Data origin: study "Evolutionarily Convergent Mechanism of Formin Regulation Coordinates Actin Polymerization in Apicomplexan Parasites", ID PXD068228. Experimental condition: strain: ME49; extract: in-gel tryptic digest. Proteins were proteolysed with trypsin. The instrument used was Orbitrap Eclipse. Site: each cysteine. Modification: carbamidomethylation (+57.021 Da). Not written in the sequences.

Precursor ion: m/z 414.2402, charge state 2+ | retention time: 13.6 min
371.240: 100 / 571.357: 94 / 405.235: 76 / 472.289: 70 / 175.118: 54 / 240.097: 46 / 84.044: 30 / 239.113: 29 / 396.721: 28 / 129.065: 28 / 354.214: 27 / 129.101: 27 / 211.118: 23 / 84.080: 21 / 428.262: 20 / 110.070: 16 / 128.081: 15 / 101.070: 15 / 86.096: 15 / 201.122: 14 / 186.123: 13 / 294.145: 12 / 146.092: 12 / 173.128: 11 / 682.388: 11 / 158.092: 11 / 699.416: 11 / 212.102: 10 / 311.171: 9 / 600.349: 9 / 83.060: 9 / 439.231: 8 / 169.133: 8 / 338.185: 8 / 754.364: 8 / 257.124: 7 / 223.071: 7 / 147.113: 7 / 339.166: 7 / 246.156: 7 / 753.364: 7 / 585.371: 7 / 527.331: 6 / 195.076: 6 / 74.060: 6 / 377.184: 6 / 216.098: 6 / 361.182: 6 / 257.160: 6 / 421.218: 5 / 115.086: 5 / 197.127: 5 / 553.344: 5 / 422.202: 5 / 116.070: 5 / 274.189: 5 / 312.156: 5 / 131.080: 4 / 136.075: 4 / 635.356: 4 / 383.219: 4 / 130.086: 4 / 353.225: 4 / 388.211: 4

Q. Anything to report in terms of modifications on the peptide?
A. No, there is none to report.

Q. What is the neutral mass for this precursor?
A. 826.466 Da, i.e. (m/z − 1.00728) × 2.

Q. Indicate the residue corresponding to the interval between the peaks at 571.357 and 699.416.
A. The step is 128.059; glutamine (Q) has residue mass 128.059 and matches it.

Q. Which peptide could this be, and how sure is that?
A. QQVTPVR (0.99)

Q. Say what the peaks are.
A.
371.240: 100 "y3" / 571.357: 94 "y5" / 405.235: 76 "precursor-H2O++" / 472.289: 70 "y4" / 175.118: 54 "y1" / 240.097: 46 "b2-NH3" / 84.044: 30 "Q-NH3 immonium" / 239.113: 29 "b2-H2O" / 396.721: 28 "?" / 129.065: 28 "?" / 354.214: 27 "y3-NH3" / 129.101: 27 "?" / 211.118: 23 "?" / 84.080: 21 "?" / 428.262: 20 "?" / 110.070: 16 "?" / 128.081: 15 "?" / 101.070: 15 "a1" / 86.096: 15 "?" / 201.122: 14 "int. VT" / 186.123: 13 "?" / 294.145: 12 "?" / 146.092: 12 "?" / 173.128: 11 "int. VT-CO" / 682.388: 11 "y6-NH3" / 158.092: 11 "y1-NH3" / 699.416: 11 "y6" / 212.102: 10 "?" / 311.171: 9 "?" / 600.349: 9 "?" / 83.060: 9 "?" / 439.231: 8 "b4-H2O" / 169.133: 8 "int. PV-CO" / 338.185: 8 "b3-H2O" / 754.364: 8 "?" / 257.124: 7 "b2" / 223.071: 7 "?" / 147.113: 7 "?" / 339.166: 7 "b3-NH3" / 246.156: 7 "?" / 753.364: 7 "?" / 585.371: 7 "?" / 527.331: 6 "?" / 195.076: 6 "?" / 74.060: 6 "T immonium" / 377.184: 6 "?" / 216.098: 6 "?" / 361.182: 6 "?" / 257.160: 6 "y2-NH3" / 421.218: 5 "?" / 115.086: 5 "?" / 197.127: 5 "int. PV" / 553.344: 5 "y5-H2O" / 422.202: 5 "?" / 116.070: 5 "?" / 274.189: 5 "y2" / 312.156: 5 "?" / 131.080: 4 "?" / 136.075: 4 "?" / 635.356: 4 "b6-H2O" / 383.219: 4 "?" / 130.086: 4 "?" / 353.225: 4 "?" / 388.211: 4 "?"

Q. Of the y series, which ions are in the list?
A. y1, y2, y3, y4, y5 and y6.